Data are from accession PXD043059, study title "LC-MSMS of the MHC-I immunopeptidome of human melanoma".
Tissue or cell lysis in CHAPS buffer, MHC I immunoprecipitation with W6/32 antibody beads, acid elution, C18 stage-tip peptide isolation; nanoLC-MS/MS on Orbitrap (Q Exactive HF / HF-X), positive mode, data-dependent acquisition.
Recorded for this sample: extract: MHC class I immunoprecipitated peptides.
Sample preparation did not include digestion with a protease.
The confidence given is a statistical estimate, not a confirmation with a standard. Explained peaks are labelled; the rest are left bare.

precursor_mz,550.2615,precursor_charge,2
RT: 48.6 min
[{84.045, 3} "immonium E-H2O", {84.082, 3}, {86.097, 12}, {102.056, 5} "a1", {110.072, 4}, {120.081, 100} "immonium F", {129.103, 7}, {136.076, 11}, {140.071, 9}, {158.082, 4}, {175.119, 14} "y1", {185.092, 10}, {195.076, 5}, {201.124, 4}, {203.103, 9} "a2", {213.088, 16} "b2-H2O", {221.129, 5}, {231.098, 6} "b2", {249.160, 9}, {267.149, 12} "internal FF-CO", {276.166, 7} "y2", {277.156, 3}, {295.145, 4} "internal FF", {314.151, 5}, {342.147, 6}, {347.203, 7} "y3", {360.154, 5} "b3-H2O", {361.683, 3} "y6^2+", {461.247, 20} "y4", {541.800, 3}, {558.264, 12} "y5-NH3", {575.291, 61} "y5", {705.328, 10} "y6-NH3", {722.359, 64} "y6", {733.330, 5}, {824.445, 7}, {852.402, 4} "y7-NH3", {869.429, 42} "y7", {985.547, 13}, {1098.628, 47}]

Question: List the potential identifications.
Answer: ETFFNNATR (0.99)